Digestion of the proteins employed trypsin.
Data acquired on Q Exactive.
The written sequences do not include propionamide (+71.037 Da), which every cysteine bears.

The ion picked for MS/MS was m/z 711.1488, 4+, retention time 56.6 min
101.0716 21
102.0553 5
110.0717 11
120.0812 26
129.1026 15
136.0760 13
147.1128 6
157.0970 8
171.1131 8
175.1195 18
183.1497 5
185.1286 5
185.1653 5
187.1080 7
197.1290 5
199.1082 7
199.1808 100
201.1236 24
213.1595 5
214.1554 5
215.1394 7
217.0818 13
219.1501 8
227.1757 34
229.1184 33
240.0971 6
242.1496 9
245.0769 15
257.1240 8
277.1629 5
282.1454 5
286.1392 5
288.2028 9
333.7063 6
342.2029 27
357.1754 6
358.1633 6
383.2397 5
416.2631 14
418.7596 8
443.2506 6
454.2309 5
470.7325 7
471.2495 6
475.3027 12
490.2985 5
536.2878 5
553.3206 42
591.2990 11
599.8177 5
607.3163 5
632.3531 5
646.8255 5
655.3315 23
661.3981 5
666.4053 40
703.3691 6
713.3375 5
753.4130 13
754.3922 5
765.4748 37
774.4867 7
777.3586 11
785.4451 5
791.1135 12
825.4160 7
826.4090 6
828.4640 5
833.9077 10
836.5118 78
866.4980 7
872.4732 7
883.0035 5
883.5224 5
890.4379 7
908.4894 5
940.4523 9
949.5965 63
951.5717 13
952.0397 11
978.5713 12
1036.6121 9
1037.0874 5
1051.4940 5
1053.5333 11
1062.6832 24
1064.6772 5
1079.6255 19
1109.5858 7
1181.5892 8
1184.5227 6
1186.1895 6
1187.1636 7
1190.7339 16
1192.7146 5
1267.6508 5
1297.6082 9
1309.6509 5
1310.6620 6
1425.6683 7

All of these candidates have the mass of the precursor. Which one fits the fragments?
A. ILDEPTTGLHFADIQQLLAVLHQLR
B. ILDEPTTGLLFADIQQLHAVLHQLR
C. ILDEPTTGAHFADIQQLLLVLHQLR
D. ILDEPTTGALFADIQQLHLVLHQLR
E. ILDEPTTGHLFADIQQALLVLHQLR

ILDEPTTGLHFADIQQLLAVLHQLR, listed as A.

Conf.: high, 99%
Annotation: y1 +R at 175.1195, y2 +L at 288.2028, y3 +Q at 416.2631, y4 +H at 553.3206, y4(2+) at 277.1629, y5 +L at 666.4053, y5(2+) at 333.7063, y6 +V at 765.4748, y6(2+) at 383.2397, y7 +A at 836.5118, y7(2+) at 418.7596, y8 +L at 949.5965, y8(2+) at 475.3027, y9 +L at 1062.6832, y10 +Q at 1190.7339, y15(2+) at 883.0035, y21(3+) at 791.1135, y23(3+) +DE at 872.4732, b2 +IL at 227.1757, b3 +D at 342.2029, b4 +E at 471.2495, b15(2+) at 826.4090, b16(2+) +Q at 890.4379, y4-NH3 at 536.2878, a2 at 199.1808, a4 at 443.2506, internal-GL at 171.1131, internal-LA at 185.1286, internal-VL-CO at 185.1653, internal-PT at 199.1082, internal-LD-CO at 201.1236, internal-VL at 213.1595, internal-IQ-CO at 214.1554, internal-DE-CO at 217.0818, internal-LD at 229.1184, internal-IQ at 242.1496, internal-DE at 245.0769, internal-QQ at 257.1240, internal-DIQ at 357.1754, internal-LDE at 358.1633, internal-PTTGLH at 607.3163, immonium Q at 101.0716, immonium E at 102.0553, immonium H at 110.0717, immonium F at 120.0812